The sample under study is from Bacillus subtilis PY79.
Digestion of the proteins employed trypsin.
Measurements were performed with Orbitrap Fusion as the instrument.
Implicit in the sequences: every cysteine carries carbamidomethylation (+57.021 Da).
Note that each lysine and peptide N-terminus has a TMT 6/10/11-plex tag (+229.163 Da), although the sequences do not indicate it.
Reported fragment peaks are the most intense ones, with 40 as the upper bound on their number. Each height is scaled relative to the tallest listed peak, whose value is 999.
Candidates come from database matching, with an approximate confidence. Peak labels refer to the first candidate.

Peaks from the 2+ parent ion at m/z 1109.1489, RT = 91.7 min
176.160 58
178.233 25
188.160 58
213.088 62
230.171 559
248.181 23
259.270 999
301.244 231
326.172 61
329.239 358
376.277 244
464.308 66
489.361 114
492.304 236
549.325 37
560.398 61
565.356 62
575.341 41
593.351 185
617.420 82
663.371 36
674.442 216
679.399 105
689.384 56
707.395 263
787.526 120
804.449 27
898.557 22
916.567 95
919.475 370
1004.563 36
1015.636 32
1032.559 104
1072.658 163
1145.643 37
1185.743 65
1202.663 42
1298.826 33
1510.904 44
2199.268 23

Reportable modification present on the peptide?
The answer is no.

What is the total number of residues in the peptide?
Its length is 17 residues.

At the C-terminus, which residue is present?
Lysine (K).

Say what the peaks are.
376.277 is y1; 489.361 is y2; 560.398 is y3; 617.420 is y4; 674.442 is y5; 787.526 is y6; 916.567 is y7; 1015.636 is y8; 1072.658 is y9; 1185.743 is y10; 1298.826 is y11; 1510.904 is y13; 329.239 is b1; 492.304 is b2; 593.351 is b3; 707.395 is b4; 804.449 is b5; 919.475 is b6; 1032.559 is b7; 1145.643 is b8; 1202.663 is b9; 898.557 is y7-18; 575.341 is b3-18; 689.384 is b4-18; 301.244 is a1; 464.308 is a2; 565.356 is a3; 679.399 is a4; 1004.563 is a7; 213.088 is PD internal; 326.172 is PDI internal; 230.171 is whole tag

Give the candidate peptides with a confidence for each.
1. VYTNPDIIGVEIGGALK [99%]